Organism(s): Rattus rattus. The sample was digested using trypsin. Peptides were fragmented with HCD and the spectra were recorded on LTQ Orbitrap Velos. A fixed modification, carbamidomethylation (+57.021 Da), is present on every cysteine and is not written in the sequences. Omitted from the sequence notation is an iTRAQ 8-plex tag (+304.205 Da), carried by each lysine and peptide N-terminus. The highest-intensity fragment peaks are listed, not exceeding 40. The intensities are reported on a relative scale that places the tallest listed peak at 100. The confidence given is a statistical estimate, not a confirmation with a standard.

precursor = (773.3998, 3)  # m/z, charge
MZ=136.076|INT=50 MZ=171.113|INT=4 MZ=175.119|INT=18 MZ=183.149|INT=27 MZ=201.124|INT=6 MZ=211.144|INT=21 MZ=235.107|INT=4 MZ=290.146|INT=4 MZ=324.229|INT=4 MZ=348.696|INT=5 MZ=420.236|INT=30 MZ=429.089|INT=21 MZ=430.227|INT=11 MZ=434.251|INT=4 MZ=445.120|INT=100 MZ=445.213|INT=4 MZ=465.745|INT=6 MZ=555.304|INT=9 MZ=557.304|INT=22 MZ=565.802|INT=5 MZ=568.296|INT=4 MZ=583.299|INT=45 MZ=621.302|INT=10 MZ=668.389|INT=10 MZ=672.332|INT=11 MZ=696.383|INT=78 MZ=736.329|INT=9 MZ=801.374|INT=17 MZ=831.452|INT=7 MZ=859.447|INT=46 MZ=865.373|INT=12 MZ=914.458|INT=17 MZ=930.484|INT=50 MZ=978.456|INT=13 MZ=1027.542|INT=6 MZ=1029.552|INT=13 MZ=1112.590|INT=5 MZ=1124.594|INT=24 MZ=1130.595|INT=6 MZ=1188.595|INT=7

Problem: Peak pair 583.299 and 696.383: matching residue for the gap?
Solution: The gap is 113.084, which matches leucine or isoleucine (L/I), residue mass 113.084.

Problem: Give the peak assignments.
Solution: 175.119 = y1 +R, 290.146 = y2 +D, 621.302 = y5 +ALM[Oxidation], 736.329 = y6 +D, 865.373 = y7 +E, 978.456 = y8 +L, 1188.595 = y10 +PL, 420.236 = b1 +D, 583.299 = b2 +Y, 696.383 = b3 +I, 859.447 = b4 +Y, 930.484 = b5 +A, 1029.552 = b6 +V, 1130.595 = b7 +T, 557.304 = y5-64, 672.332 = y6-64, 801.374 = y7-64, 914.458 = y8-64, 1027.542 = y9-64, 1124.594 = y10-64, 1112.590 = b7-18, 555.304 = a2, 668.389 = a3, 831.452 = a4, 171.113 = int. AV, 183.149 = int. PL-28, 201.124 = int. VT, 211.144 = int. PL, 235.107 = int. YA, 324.229 = int. PLL, 568.296 = int. PLLED, 136.076 = Imm-Y

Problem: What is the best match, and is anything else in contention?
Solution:
* DYIYAVTPLLEDALM[Oxidation]DR, probability 99%